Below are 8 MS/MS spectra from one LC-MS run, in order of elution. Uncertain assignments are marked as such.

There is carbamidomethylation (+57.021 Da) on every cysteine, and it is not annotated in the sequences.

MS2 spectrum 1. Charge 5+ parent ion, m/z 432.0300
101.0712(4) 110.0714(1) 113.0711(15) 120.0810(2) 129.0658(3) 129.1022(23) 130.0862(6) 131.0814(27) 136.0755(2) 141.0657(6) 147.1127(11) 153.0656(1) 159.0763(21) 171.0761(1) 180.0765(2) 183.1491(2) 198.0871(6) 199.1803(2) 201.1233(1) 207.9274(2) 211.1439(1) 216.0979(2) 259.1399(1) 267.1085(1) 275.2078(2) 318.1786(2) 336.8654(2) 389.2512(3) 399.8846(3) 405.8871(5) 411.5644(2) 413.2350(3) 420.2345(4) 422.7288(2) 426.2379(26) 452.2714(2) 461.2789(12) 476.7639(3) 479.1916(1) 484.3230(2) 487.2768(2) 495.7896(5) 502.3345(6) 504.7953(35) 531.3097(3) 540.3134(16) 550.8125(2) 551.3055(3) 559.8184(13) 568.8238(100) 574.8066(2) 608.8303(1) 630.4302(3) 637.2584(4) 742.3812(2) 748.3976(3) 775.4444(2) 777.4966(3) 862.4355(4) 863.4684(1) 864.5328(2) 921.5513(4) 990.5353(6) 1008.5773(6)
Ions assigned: nothing assigned
Best candidate: unidentified

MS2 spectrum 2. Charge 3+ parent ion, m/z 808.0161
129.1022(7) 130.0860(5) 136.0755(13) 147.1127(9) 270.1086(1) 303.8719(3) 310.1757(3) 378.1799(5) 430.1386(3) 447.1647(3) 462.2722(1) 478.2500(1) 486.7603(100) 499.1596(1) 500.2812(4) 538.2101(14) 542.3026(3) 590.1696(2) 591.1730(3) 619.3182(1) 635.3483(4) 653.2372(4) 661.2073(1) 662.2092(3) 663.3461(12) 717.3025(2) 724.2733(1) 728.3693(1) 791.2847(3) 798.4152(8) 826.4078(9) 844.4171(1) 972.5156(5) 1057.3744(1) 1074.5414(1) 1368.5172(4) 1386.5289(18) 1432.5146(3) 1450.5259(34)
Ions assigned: nothing assigned
Best candidate: not identified

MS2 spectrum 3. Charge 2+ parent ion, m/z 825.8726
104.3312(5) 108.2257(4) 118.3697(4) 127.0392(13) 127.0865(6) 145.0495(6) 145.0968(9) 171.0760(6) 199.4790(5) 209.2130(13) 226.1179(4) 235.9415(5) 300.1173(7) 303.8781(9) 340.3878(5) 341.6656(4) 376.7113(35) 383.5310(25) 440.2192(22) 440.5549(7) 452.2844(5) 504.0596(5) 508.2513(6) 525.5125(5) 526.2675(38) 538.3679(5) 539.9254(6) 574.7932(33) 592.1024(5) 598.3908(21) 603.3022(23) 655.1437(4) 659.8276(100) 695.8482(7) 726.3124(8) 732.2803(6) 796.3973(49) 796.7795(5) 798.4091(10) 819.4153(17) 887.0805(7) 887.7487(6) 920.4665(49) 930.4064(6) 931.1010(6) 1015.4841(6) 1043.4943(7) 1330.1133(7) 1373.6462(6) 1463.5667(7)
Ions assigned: nothing assigned
Best candidate: unidentified

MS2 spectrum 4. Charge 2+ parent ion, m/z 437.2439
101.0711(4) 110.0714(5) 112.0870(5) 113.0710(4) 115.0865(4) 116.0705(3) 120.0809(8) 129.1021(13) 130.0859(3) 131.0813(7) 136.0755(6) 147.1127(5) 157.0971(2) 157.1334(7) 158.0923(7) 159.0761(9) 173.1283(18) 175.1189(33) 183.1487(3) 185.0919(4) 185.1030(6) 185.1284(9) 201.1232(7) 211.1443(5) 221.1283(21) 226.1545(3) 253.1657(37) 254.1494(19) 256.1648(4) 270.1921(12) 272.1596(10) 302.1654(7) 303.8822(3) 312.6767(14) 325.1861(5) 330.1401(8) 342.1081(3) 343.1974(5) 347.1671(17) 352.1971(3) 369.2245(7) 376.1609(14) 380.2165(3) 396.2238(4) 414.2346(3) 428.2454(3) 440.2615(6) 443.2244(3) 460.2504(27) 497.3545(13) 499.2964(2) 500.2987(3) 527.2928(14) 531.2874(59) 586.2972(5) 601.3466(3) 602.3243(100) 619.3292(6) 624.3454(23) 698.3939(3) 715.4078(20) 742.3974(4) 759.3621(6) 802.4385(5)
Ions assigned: nothing assigned
Best candidate: unknown

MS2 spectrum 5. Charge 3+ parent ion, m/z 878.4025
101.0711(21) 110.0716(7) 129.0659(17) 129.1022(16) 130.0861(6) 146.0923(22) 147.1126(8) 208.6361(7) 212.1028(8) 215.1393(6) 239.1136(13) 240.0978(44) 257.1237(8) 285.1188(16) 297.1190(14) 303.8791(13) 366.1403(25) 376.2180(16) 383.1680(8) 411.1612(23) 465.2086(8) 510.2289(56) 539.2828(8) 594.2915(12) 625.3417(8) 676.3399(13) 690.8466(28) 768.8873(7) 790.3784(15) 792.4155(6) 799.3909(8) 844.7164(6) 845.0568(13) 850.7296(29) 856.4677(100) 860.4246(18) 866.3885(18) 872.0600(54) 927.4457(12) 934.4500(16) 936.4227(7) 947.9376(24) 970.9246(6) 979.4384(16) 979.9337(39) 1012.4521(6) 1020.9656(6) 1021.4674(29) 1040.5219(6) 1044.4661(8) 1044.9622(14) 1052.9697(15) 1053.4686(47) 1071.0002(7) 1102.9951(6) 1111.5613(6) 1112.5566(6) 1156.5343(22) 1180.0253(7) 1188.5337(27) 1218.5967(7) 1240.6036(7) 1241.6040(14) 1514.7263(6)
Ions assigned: nothing assigned
Best candidate: no confident match

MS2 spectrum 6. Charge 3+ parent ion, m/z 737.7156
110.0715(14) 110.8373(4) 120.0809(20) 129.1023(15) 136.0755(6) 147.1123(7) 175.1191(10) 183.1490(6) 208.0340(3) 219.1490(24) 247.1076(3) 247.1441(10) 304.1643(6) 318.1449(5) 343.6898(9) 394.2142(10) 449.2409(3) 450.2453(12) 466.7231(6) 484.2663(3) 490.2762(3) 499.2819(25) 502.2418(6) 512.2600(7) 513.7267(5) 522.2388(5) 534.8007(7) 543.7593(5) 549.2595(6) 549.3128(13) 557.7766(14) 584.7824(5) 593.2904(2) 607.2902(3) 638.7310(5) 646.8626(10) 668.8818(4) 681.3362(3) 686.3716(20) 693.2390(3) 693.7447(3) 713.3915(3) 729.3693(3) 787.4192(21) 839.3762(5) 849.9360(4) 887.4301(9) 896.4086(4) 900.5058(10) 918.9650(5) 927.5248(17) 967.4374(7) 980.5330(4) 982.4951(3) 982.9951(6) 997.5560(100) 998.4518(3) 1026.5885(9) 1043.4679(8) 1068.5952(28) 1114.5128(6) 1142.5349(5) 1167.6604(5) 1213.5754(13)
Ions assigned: nothing assigned
Best candidate: no reliable match

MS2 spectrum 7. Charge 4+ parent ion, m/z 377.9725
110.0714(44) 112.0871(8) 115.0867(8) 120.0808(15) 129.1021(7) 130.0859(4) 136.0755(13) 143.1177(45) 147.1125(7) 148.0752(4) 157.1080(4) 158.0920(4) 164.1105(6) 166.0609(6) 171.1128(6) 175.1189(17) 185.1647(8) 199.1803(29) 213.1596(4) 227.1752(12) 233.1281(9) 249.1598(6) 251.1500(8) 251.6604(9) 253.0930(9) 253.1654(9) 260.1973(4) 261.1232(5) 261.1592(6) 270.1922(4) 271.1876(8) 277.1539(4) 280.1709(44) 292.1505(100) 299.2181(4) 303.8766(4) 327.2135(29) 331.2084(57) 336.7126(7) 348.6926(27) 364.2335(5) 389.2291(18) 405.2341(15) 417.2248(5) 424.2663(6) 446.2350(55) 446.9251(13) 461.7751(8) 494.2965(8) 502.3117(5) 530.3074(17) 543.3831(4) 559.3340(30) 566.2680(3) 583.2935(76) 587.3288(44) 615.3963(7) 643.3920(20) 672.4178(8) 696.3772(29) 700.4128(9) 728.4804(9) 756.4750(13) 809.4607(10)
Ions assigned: nothing assigned
Best candidate: none found

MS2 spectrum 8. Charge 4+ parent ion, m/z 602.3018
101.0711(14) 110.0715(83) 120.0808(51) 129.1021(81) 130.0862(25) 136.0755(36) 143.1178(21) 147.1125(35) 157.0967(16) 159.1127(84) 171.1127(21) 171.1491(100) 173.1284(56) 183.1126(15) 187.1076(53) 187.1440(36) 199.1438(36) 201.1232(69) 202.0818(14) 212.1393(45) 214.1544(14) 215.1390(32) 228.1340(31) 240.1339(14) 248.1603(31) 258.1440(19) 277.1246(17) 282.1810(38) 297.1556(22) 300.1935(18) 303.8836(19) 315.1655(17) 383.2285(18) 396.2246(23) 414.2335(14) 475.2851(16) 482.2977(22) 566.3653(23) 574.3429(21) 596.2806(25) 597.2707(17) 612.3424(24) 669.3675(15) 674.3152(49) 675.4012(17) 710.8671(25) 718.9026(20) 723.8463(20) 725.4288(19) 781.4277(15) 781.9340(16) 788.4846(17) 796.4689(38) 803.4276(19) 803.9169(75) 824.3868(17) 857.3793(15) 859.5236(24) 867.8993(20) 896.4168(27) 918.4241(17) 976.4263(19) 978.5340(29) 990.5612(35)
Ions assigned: nothing assigned
Best candidate: unidentified

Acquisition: Sample organism: Homo sapiens. Sample details: material: right atrium biopsy; clinical group: mitral valve regurgitation; fraction: 6. The proteins were cleaved with trypsin. The mass spectrometer used was Q Exactive, with HCD as the fragmentation method.